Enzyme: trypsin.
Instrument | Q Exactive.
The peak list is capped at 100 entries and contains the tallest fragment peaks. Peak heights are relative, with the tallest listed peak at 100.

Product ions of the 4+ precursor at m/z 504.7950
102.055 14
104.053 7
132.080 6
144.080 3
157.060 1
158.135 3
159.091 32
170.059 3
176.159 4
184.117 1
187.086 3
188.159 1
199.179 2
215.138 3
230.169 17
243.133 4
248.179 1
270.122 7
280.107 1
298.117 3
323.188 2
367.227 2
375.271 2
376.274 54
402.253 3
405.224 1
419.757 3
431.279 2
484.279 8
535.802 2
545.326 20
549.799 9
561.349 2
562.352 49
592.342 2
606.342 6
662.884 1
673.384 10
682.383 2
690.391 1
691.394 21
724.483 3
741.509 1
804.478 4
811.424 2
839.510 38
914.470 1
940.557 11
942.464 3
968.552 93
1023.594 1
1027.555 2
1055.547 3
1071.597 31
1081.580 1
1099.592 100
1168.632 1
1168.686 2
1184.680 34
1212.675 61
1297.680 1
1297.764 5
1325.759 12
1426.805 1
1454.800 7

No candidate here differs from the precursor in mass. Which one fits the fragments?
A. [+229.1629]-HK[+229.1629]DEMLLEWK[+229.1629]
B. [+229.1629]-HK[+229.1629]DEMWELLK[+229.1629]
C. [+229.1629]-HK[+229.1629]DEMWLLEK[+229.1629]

A
Matching b and y ions: 13 for A, 7 for B and 7 for C.

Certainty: 0.99
Fragment ions: 102.055 E immonium, 104.053 M immonium, 159.091 W immonium, 184.117 b1++, 215.138 int(LE-CO), 230.169 cleaved tag, 243.133 int(LE), 367.227 b1+, 376.274 y1+, 545.326 y2-NH3+, 562.352 y2+, 673.384 y3-H2O+, 691.394 y3+, 724.483 b2+, 804.478 y4+, 839.510 b3+, 940.557 a4+, 968.552 b4+, 1071.597 a5+, 1081.580 b5-H2O+, 1099.592 b5+, 1184.680 a6+, 1212.675 b6+, 1297.764 a7+, 1325.759 b7+, 1426.805 a8+, 1454.800 b8+